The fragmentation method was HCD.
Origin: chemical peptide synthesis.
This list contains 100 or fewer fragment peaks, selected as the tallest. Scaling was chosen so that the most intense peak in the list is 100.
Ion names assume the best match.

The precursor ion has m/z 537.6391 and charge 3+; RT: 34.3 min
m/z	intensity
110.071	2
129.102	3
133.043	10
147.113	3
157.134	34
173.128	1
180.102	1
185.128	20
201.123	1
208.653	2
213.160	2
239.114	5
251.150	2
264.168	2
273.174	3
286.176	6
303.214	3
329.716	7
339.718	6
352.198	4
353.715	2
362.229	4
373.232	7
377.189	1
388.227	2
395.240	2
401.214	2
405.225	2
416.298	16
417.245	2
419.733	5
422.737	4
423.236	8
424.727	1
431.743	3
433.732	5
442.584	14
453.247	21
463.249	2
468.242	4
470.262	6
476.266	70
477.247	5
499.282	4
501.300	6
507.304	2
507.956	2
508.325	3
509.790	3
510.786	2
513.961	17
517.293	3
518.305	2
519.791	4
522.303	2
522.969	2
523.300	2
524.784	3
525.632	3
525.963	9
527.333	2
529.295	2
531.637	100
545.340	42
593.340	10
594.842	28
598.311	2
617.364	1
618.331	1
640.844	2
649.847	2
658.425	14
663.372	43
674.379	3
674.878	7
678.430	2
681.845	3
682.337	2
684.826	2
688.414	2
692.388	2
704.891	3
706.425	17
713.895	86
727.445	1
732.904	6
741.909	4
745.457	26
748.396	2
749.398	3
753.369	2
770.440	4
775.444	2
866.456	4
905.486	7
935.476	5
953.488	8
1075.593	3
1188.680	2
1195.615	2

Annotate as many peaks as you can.
147.113 [y1 +K], 303.214 [y2 +R], 416.298 [y3 +I], 208.653 [y3²⁺], 545.340 [y4 +E], 273.174 [y4²⁺], 658.425 [y5 +L], 329.716 [y5²⁺], 745.457 [y6 +S], 373.232 [y6²⁺], 905.486 [y7 +C(cam)], 453.247 [y7²⁺], 509.790 [y8²⁺ +I], 1075.593 [y9 +G], 1188.680 [y10 +L], 594.842 [y10²⁺], 663.372 [y11²⁺ +H], 442.584 [y11³⁺], 713.895 [y12²⁺ +T], 476.266 [y12³⁺], 770.440 [y13²⁺ +L], 513.961 [y13³⁺], 185.128 [b2 +AL], 286.176 [b3 +T], 423.236 [b4 +H], 593.340 [b6 +LG], 706.425 [b7 +I], 353.715 [b7²⁺], 866.456 [b8 +C(cam)], 433.732 [b8²⁺], 953.488 [b9 +S], 477.247 [b9²⁺], 1195.615 [b11 +LE], 598.311 [b11²⁺], 732.904 [b13²⁺ +IR], 129.102 [y1-H2O], 527.333 [y4-H2O], 264.168 [y4-H2O²⁺], 727.445 [y6-H2O], 529.295 [y9-H2O²⁺], 704.891 [y12-H2O²⁺], 405.225 [b4-H2O], 518.305 [b5-H2O], 688.414 [b7-H2O], 424.727 [b8-H2O²⁺], 935.476 [b9-H2O], 468.242 [b9-H2O²⁺], 524.784 [b10-H2O²⁺], 157.134 [a2], 395.240 [a4], 678.430 [a7], 531.637 [p-H2O³⁺], 173.128 [SL-CO internal], 201.123 [SL internal], 239.114 [TH internal], 251.150 [HL internal], 352.198 [LTH internal], 110.071 [imm. H], 133.043 [imm. C(cam)]

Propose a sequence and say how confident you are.
ALTHLGIC(cam)SLEIRK
Estimated confidence: almost certain, 99%